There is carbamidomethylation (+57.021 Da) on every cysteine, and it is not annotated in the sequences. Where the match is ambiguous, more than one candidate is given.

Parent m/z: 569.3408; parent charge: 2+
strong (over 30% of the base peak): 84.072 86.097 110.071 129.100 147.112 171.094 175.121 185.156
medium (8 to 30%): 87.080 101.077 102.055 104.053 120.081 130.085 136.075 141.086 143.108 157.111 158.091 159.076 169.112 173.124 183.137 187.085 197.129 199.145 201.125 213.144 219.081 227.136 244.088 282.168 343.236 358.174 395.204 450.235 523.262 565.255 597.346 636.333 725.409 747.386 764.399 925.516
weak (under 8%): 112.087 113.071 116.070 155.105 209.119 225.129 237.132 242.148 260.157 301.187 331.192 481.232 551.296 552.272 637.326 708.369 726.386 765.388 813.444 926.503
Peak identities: 175.121 (y(1)) | 597.346 (y(5)) | 725.409 (y(6)) | 925.516 (y(8)) | 158.091 (y(1)-NH3) | 708.369 (y(6)-NH3) | 86.097 (immonium L/I) | 110.071 (immonium H) | 112.087 (immonium R-NH3)
Interpretation: VLSIQSHVVR (confidence 0.90)
Modifications: none | Calculated mass: 1136.6666 Da | Precursor mass error: +0.4 ppm | Cleavages seen: 4 of 9 | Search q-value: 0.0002 | Residues whose order the peaks leave open: V1-L2, S3-I4, S6-V9

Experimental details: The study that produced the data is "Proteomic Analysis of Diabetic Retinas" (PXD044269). The origin of the sample is Mus musculus. The study asks how diabetes changes the retinal proteome and O-glycoproteome in mice. Retinas from streptozotocin-induced diabetic and vehicle-treated control mice were taken 12 weeks after injection and analysed by global GeLC-MS/MS proteomics, with a separate O-glycan enriched workflow. Sample details: strain: C57BL/6J; material: retina; extract: global proteome (no glycan enrichment). The protein sample was treated with trypsin for digestion. Tandem mass spectra were obtained on LTQ Orbitrap Velos.